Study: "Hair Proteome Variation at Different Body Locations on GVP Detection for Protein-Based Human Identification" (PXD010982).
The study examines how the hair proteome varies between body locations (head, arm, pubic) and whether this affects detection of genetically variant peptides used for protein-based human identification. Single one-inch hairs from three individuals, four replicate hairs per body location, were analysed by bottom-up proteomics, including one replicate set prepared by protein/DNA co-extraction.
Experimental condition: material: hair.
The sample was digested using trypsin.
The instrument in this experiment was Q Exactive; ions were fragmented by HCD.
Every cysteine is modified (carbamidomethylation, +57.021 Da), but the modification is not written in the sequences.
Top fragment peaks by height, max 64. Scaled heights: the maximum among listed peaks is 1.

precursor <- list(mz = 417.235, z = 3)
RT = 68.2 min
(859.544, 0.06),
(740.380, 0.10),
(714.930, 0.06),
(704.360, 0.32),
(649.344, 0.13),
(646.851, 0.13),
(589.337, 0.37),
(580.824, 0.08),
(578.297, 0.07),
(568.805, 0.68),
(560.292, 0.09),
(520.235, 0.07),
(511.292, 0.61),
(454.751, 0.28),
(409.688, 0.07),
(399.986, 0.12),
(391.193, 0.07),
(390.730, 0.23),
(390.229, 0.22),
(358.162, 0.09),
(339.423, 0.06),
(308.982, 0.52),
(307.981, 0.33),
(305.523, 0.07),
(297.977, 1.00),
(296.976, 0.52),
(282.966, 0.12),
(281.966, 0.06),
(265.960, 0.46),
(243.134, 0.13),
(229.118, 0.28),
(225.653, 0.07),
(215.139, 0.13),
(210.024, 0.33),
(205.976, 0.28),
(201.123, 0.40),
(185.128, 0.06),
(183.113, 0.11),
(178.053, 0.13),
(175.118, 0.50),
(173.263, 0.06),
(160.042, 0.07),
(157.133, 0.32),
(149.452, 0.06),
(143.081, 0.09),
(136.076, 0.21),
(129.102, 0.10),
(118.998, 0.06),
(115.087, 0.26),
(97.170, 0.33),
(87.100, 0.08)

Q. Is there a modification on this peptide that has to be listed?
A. No, none.

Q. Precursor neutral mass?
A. Taking the proton mass 1.00728 off the m/z and then multiplying by 3 gives 1248.683 Da.

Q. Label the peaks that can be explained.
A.
  175.12 y(1)
  390.23 y(6)++
  454.75 y(7)++
  511.29 y(8)++
  568.81 y(9)++
  229.12 b(2)
  649.34 y(5)-NH3
  560.29 y(9)-NH3++
  201.12 a(2)
  358.16 int DIE
  136.08 immonium Y

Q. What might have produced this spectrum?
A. LDIEIATYRR
ID confidence: 0.99
Also possible: nothing close

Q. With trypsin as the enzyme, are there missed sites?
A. 1, namely after R9.

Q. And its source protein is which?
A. Keratin, type II cuticular Hb2 (KRT82, Q9NSB4), residues 413 to 422 (shared; other genes: 5).